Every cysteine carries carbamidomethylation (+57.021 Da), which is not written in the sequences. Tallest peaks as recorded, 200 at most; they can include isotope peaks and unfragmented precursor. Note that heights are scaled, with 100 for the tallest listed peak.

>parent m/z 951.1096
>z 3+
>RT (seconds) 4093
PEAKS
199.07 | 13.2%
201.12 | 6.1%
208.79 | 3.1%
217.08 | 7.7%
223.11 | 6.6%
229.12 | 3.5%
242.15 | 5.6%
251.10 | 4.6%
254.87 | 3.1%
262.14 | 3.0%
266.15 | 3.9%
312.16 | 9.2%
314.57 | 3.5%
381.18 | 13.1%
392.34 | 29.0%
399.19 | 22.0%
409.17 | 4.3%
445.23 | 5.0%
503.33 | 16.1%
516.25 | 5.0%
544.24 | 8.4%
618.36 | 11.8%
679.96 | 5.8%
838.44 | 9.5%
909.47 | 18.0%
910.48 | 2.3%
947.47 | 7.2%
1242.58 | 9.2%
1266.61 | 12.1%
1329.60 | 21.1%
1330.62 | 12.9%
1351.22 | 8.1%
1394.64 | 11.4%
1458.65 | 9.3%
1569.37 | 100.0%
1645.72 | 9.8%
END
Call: ESISYLQSLDAWESDAM[Oxidation]AGYDTVKR (very likely)
Mods: oxidation on M17 | Calculated monoisotopic mass: 2850.3018 Da | Error: +1.8 ppm | Intensity explained: 35% | Precursor neutral mass: 2850.307 Da | Order not shown by the fragments: E1-S2, I3-W12, D15-M17, G19-Y20, T22-R25
Explained peaks: b2-H2O = 199.07, b2 = 217.08, b3-H2O = 312.16, b4-H2O = 399.19, y4 = 503.33, y5 = 618.36, y7 = 838.44, y8 = 909.47, y8 isotope = 910.48, y11 = 1242.58, y12 = 1329.60, y13 = 1458.65

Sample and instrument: The sample under study is from Schistosoma mansoni. Protease for the digest: trypsin.